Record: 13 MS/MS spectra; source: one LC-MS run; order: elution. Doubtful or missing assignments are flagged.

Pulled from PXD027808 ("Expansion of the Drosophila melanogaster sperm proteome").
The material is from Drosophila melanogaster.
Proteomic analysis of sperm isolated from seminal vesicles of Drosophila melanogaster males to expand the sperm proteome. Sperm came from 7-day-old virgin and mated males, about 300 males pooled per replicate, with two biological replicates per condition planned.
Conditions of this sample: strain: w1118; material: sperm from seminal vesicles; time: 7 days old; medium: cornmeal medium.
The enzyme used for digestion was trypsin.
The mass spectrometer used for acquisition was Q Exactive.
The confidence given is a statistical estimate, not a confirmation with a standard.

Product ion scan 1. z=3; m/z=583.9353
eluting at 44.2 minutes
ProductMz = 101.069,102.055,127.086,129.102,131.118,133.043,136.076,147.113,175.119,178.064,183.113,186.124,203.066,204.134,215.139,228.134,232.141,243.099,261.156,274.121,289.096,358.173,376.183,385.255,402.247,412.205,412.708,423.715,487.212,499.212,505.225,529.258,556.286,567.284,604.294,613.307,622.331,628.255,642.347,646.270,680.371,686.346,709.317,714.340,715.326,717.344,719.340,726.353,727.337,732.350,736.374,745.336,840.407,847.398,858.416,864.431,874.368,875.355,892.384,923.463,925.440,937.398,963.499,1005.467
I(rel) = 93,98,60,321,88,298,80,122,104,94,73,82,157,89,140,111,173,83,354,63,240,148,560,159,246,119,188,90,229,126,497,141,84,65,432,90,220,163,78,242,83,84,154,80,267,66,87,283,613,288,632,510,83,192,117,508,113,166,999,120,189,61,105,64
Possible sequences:
1. ESKGDEVIC[Carbamidomethyl]QVEN[Deamidated]GGK [very high]
Fragment annotation:
- a1, 102.06
- y1-H2O, 129.10
- Imm-C(cam), 133.04
- y1, 147.11
- y2-H2O, 186.12
- y2, 204.13
- internal-QV, 228.13
- y3, 261.16
- internal-IC[Carbamidomethyl], 274.12
- internal-C[Carbamidomethyl]Q, 289.10
- y4-H2O, 358.17
- y4, 376.18
- y5-H2O, 487.21
- b5-H2O, 499.21
- y5, 505.23
- y6, 604.29
- b6-H2O, 628.26
- b6, 646.27
- y7-H2O, 714.34
- y7-NH3, 715.33
- a7, 717.34
- y7, 732.35
- b7, 745.34
- b8-H2O, 840.41
- b8, 858.42
- y8-H2O, 874.37
- y8-NH3, 875.36
- y8, 892.38
- y9, 1005.47

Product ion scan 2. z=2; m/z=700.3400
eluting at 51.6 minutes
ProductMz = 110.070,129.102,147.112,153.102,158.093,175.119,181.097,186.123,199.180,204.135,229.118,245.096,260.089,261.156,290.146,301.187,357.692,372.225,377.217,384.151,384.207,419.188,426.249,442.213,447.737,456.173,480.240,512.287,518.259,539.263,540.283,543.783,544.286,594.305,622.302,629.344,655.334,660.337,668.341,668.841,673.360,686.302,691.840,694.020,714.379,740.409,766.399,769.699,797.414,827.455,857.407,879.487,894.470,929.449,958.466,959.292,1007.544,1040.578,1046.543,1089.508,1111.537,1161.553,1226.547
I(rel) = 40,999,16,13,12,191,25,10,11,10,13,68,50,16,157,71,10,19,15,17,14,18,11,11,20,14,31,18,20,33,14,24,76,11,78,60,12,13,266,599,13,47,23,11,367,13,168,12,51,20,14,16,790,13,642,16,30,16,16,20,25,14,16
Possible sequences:
1. C[Pyro-carbamidomethyl]GIKPM[Oxidation]PVVEDR [moderate]
Fragment annotation:
- y1-NH3, 158.09
- y1, 175.12
- y2, 290.15
- y6^2+, 357.69
- y3, 419.19
- b4, 442.21
- y4, 518.26
- b5, 539.26
- internal-PM[Oxidation]PVV, 540.28
- y9^2+, 543.78
- b6-CH4SO, 622.30
- precursor-CH4SO^2+, 668.34
- b6, 686.30
- y6, 714.38
- y7-CH4SO, 797.41
- y8-CH4SO, 894.47
- y8, 958.47
- b11-CH4SO, 1161.55

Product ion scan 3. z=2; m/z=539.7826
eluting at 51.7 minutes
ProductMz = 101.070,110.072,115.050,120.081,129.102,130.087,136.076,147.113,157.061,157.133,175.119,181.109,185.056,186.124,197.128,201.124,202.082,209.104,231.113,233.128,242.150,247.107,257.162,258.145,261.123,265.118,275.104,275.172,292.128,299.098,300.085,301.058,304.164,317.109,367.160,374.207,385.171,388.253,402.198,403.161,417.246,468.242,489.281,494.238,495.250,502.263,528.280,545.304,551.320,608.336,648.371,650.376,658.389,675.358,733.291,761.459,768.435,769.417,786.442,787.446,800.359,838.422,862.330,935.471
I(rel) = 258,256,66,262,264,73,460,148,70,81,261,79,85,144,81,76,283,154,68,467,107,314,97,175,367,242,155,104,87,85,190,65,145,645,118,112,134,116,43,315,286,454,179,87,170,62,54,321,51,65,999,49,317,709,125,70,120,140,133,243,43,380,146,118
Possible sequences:
1. SNDIPYLQK as its M+1 isotope [very high]
Fragment annotation:
- Imm-Q, 101.07
- y1-H2O, 129.10
- y1-NH3, 130.09
- Imm-Y, 136.08
- y1, 147.11
- b2-NH3, 185.06
- b2, 202.08
- y2-H2O, 257.16
- y2-NH3, 258.15
- y2, 275.17
- b3-H2O, 299.10
- b3-NH3, 300.09
- b3, 317.11
- internal-IPY, 374.21
- y3, 388.25
- internal-PYLQ, 502.26
- y4, 551.32
- y5, 648.37
- y6, 761.46

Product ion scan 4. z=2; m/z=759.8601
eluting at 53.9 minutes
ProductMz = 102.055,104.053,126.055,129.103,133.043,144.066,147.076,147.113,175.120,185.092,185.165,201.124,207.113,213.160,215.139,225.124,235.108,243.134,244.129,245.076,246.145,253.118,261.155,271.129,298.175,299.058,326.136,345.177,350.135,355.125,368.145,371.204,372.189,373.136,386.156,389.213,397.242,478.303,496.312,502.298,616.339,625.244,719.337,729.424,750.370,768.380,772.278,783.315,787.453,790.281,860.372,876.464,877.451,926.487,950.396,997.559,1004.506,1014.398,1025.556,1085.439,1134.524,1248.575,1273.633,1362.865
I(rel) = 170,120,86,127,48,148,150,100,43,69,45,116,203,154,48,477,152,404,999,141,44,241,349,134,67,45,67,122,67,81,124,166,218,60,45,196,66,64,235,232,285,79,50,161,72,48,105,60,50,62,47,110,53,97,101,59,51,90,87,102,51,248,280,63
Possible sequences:
1. [Acetyl]-EVDEQM[Oxidation]LNIQNK [low]
Fragment annotation:
- Imm-E, 102.06
- Imm-M, 104.05
- y1-H2O, 129.10
- a1, 144.07
- y1, 147.11
- a2, 243.13
- y2-NH3, 244.13
- internal-DE, 245.08
- b2-H2O, 253.12
- y2, 261.16
- b2, 271.13
- internal-DEQ-H2O, 355.13
- b3-H2O, 368.15
- y3-H2O, 371.20
- y3-NH3, 372.19
- internal-DEQ, 373.14
- b3, 386.16
- y3, 389.21
- y4, 502.30
- y5, 616.34
- b5-H2O, 625.24
- y6, 729.42
- b6-H2O, 772.28
- b6, 790.28
- y7, 876.46
- y8, 1004.51
- y10, 1248.58

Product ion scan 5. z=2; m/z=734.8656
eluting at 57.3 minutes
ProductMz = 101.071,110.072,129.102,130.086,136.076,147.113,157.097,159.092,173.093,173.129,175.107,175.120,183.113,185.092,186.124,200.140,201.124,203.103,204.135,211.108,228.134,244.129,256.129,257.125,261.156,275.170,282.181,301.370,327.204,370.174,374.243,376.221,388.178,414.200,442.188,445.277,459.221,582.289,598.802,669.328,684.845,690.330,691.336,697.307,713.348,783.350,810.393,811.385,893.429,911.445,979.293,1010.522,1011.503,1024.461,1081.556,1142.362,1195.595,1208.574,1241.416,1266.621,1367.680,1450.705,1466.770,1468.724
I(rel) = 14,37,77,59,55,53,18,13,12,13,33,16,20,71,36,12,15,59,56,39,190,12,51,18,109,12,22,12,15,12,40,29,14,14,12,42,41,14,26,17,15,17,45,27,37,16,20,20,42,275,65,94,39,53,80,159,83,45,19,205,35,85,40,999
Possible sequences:
1. TTANAVTLDDALGGK + a sodium ion in place of a proton (+21.982 Da) (site open) [high]
Fragment annotation:
- y1-H2O, 129.10
- y1-NH3, 130.09
- y1, 147.11
- internal-TA, 173.09
- internal-VT-CO, 173.13
- a2, 175.11
- internal-VT-H2O, 183.11
- b2-H2O, 185.09
- y2-H2O, 186.12
- internal-VT, 201.12
- b2, 203.10
- y2, 204.14
- internal-LGG, 228.13
- y3-NH3, 244.13
- b3-H2O, 256.13
- internal-ANA, 257.13
- y3, 261.16
- b4-H2O, 370.17
- y4, 374.24
- b4, 388.18
- b5-NH3, 442.19
- y5, 445.28
- b5, 459.22
- y6, 582.29
- y7, 697.31
- y8, 810.39
- y9-H2O, 893.43
- y9, 911.45
- y10, 1010.52
- b10, 1024.46
- y11, 1081.56
- y12, 1195.60
- b12, 1208.57
- y13, 1266.62
- y14, 1367.68
- precursor, 1468.72

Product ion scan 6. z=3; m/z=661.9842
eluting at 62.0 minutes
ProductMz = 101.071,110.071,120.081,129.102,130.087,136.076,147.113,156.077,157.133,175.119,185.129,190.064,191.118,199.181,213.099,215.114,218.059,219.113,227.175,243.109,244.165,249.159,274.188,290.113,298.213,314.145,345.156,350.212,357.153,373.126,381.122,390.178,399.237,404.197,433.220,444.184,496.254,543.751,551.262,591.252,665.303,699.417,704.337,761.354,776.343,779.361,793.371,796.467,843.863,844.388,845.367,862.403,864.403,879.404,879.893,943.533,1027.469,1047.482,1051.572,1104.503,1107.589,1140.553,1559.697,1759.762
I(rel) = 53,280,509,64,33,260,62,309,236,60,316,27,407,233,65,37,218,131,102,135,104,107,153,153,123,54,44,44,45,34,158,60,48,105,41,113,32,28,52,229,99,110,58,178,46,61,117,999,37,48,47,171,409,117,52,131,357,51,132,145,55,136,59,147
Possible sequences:
1. ILAELDTDRIEVENC[Carbamidomethyl]GH [moderate]
Fragment annotation:
- Imm-H, 110.07
- y1, 156.08
- a2, 199.18
- y2, 213.10
- b2, 227.18
- b3, 298.21
- y3, 373.13
- y11^2+, 665.30
- y13^2+, 779.36
- y14^2+, 843.86
- y15^2+, 879.40

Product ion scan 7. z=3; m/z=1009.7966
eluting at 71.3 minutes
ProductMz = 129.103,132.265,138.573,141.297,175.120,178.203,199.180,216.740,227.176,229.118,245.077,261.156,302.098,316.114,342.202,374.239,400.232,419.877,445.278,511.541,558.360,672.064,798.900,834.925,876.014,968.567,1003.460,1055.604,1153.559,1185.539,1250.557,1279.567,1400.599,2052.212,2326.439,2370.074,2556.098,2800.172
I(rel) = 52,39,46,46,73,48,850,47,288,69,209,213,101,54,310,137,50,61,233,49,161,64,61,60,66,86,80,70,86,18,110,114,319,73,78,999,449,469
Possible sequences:
1. LLDEGEGEEEEEAHQEM[Oxidation]SPEALLALGGK as its M+1 isotope [high]
Fragment annotation:
- y1-H2O, 129.10
- a2, 199.18
- b2, 227.18
- internal-LD, 229.12
- internal-DE, 245.08
- y3, 261.16
- internal-DEG, 302.10
- internal-EGE, 316.11
- b3, 342.20
- y4, 374.24
- y5, 445.28
- y6, 558.36
- y15^2+, 798.90
- y10, 968.57
- precursor-H2O^3+, 1003.46
- y11, 1055.60
- y22^2+, 1185.54
- y26^2+, 1400.60
- y22, 2370.07
- y24, 2556.10
- y26, 2800.17

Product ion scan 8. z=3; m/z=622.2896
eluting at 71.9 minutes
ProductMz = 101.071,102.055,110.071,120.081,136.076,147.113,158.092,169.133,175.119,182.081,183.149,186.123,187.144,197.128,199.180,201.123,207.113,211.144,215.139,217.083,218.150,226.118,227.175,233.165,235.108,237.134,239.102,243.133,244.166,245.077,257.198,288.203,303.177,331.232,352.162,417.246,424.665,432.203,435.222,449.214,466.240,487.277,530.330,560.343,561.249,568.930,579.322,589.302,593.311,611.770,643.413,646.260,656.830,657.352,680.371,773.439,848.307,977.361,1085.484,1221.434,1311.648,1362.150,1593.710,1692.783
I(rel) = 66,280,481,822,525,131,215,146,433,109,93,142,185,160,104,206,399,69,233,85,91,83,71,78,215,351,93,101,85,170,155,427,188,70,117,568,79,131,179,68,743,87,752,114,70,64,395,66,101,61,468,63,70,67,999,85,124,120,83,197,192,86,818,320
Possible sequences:
1. FFHEGDDEDELIELR as its M+1 isotope [very high]
Fragment annotation:
- Imm-E, 102.06
- Imm-H, 110.07
- Imm-F, 120.08
- y1-NH3, 158.09
- y1, 175.12
- y2, 288.20
- y3, 417.25
- b7^2+, 424.67
- b3, 432.20
- y4, 530.33
- b4, 561.25
- y5, 643.41
- b8, 977.36
- b10, 1221.43

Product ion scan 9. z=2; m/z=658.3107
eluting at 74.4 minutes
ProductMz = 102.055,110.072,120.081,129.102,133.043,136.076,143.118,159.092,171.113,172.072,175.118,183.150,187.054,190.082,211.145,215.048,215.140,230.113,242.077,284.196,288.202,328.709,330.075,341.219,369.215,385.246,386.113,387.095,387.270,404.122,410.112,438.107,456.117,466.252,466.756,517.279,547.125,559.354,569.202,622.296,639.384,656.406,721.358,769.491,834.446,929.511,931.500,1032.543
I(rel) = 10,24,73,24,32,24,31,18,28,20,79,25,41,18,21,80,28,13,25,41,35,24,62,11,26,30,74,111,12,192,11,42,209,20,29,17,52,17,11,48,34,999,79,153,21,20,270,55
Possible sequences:
1. C[Pyro-carbamidomethyl]ADGC[Carbamidomethyl]IPTAVLR [moderate]
Fragment annotation:
- Imm-C(cam), 133.04
- internal-AV-CO, 143.12
- internal-AV, 171.11
- y1, 175.12
- internal-IP-CO, 183.15
- a2, 187.05
- internal-IP, 211.15
- b2, 215.05
- internal-AVL, 284.20
- y2, 288.20
- y6^2+, 328.71
- b3, 330.08
- y7^2+, 385.25
- b4, 387.10
- y3, 387.27
- internal-ADGC[Carbamidomethyl], 404.12
- b5, 547.13
- y5, 559.35
- y6-NH3, 639.38
- y6, 656.41
- y7, 769.49
- y8, 929.51

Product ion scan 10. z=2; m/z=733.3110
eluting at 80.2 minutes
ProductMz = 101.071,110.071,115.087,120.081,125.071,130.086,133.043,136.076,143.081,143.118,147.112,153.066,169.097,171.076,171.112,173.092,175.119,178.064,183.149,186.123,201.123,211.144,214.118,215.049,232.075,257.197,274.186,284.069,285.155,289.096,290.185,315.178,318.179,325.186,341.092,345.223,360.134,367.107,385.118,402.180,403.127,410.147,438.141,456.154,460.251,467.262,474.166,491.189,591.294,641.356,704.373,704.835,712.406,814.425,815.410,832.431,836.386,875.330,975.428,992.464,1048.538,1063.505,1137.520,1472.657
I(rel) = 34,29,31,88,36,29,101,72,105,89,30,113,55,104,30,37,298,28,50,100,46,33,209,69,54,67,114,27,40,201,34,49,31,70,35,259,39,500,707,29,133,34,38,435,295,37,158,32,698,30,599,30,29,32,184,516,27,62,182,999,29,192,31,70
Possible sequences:
1. C[Pyro-carbamidomethyl]ASTAC[Carbamidomethyl]QIMDAVR [moderate]
Fragment annotation:
- Imm-Q, 101.07
- Imm-C(cam), 133.04
- internal-AV-CO, 143.12
- internal-AV, 171.11
- internal-TA, 173.09
- y1, 175.12
- b2, 215.05
- internal-AC[Carbamidomethyl], 232.08
- y2, 274.19
- b3-H2O, 284.07
- internal-C[Carbamidomethyl]Q, 289.10
- y3, 345.22
- internal-AC[Carbamidomethyl]Q, 360.13
- b4-H2O, 385.12
- internal-C[Carbamidomethyl]QI, 402.18
- b4, 403.13
- b5-H2O, 456.15
- y4, 460.25
- b5, 474.17
- y5, 591.29
- y6, 704.37
- y7-H2O, 814.43
- y7-NH3, 815.41
- y7, 832.43
- b8, 875.33
- y8-NH3, 975.43
- y8, 992.46
- y9, 1063.51

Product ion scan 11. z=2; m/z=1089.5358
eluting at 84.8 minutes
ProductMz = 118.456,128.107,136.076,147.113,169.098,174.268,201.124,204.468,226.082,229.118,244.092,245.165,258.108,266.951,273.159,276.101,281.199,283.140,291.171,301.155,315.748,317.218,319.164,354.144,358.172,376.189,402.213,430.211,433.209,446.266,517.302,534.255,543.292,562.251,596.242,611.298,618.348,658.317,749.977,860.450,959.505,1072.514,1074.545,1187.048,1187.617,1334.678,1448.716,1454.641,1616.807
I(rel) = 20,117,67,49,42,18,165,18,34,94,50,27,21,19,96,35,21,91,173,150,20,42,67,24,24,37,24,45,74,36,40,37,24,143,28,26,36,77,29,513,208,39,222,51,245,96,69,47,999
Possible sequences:
1. [Acetyl]-LYGGEPANFLDVGGGATAEAVK [high]
Fragment annotation:
- a1, 128.11
- Imm-Y, 136.08
- y1, 147.11
- internal-PA, 169.10
- internal-LD-CO, 201.12
- internal-GGE-H2O, 226.08
- internal-LD, 229.12
- internal-GGE, 244.09
- internal-PAN, 283.14
- a2, 291.17
- b2-H2O, 301.16
- y3, 317.22
- b2, 319.16
- b3-H2O, 358.17
- b3, 376.19
- internal-PANF, 430.21
- b4, 433.21
- y4, 446.27
- y5, 517.30
- a5, 534.26
- internal-PANFL, 543.29
- b5, 562.25
- y6, 618.35
- internal-PANFLD, 658.32
- y10, 860.45
- y11, 959.51
- y12, 1074.55
- y13, 1187.62
- y14, 1334.68
- y15, 1448.72
- y17, 1616.81

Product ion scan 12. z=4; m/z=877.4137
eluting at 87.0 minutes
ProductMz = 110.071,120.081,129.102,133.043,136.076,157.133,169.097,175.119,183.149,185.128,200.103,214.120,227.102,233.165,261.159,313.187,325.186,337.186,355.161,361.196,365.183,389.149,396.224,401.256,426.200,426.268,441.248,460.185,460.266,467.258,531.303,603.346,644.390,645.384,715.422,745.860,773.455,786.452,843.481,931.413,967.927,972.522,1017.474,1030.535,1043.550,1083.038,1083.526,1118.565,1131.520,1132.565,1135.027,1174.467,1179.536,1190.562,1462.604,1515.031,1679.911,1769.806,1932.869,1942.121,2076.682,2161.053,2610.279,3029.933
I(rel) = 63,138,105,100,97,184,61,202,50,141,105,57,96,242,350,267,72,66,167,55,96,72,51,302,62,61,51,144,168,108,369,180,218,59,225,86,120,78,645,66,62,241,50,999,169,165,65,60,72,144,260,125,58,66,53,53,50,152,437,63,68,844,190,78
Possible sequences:
1. LC[Carbamidomethyl]DAPANC[Carbamidomethyl]M[Oxidation]TPTIVAQAAVDSLC[Carbamidomethyl]PC[Carbamidomethyl]GITVEVR as its M+1 isotope [very low]
2. LC[Carbamidomethyl]DAPAN[Deamidated]C[Carbamidomethyl]M[Oxidation]TPTIVAQAAVDSLC[Carbamidomethyl]PC[Carbamidomethyl]GITVEVR [very low]
Fragment annotation (top candidate):
- Imm-C(cam), 133.04
- y1, 175.12
- b3, 389.15
- b4, 460.19
- y5, 603.35
- y7, 773.46
- y9, 1030.54
- y10, 1190.56

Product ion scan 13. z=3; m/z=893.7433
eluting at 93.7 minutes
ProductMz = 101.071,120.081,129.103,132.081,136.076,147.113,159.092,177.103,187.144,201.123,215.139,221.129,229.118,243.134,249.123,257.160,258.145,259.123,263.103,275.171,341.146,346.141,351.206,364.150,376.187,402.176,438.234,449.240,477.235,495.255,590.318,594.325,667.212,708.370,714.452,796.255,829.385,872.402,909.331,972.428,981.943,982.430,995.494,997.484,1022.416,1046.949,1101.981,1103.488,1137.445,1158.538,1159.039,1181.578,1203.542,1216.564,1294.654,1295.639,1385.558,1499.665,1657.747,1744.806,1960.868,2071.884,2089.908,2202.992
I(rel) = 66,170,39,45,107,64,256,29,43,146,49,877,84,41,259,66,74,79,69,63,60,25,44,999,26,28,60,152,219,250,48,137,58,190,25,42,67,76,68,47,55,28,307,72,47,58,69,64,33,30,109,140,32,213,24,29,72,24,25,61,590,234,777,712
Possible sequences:
1. TFDIIEGC[Carbamidomethyl]SPQDLWTWNVGYQK with a sodium ion in place of a proton (+21.982 Da); the site is not settled [high]
Fragment annotation:
- Imm-Q, 101.07
- Imm-F, 120.08
- y1-H2O, 129.10
- Imm-Y, 136.08
- y1, 147.11
- Imm-W, 159.09
- internal-DI-CO, 201.12
- internal-IE-CO, 215.14
- a2, 221.13
- internal-DI, 229.12
- internal-IE, 243.13
- b2, 249.12
- y2-H2O, 257.16
- y2-NH3, 258.15
- internal-FD, 263.10
- y2, 275.17
- b3-H2O, 346.14
- b3, 364.15
- internal-FDI, 376.19
- internal-TWN, 402.18
- y3, 438.23
- a4, 449.24
- b4, 477.24
- y4, 495.26
- b5, 590.32
- y5, 594.33
- y6, 708.37
- y14^2+, 872.40
- y16-NH3^2+, 972.43
- y8, 995.49
- y19^2+, 1158.54
- y9, 1181.58
- y10, 1294.65
- b12, 1385.56
- y16, 1960.87
- y17-H2O, 2071.88
- y17, 2089.91
- y18, 2202.99